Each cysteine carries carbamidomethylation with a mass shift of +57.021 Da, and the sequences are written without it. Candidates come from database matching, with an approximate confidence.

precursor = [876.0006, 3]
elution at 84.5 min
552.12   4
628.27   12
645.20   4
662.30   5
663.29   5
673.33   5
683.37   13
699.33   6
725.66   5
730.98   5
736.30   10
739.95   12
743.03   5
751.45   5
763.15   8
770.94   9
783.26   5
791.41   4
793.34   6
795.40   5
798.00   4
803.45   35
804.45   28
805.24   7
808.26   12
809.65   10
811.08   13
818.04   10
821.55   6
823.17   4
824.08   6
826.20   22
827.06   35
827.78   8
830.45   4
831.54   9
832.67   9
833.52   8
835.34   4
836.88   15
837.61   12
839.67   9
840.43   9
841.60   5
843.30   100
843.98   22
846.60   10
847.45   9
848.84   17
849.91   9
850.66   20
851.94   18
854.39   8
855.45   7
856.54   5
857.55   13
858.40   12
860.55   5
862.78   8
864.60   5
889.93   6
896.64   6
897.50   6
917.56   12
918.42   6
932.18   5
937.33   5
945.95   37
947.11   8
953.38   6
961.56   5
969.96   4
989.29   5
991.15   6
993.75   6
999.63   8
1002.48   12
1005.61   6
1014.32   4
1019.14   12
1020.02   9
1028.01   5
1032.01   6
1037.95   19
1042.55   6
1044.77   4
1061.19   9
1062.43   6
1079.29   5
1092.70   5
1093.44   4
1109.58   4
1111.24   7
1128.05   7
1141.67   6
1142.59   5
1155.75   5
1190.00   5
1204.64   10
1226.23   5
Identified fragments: y8 (1019.14); y13²⁺ (831.54); y15²⁺ +GD (917.56); y16²⁺ +G (945.95); y17²⁺ +I (1002.48); y18²⁺ +A (1037.95); y20²⁺ +WM(ox) (1204.64); y20³⁺ (803.45); b4 (552.12); b6 +AI (736.30); b7 +G (793.34); b12²⁺ (683.37); b13²⁺ +I (739.95); precursor-H3PO4³⁺ (843.30); y8+i (1020.02)
Assignment: AFWM(ox)AIGGDRDEIEGLS(ph)S(ph)DDEH
How sure: firm
Theoretical neutral mass: 2624.9768 Da
Precursor mass error: +1.2 ppm
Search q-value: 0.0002
Measured neutral mass: 2624.980 Da
Order taken from the database: A1-F2, W3-M4, G8-D9, R10-E12, G15-H22

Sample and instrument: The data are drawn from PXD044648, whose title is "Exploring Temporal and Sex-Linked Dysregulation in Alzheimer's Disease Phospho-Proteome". Sample organism: Mus musculus. Conditions of this sample: material: hippocampus; time: 9 months of age; extract: TiO2-enriched phosphopeptides. The peptides come from proteins digested with trypsin. Mass spectrometer LTQ Orbitrap Elite, fragmentation CID. MS2 resolution: low (0.5 m/z tolerance).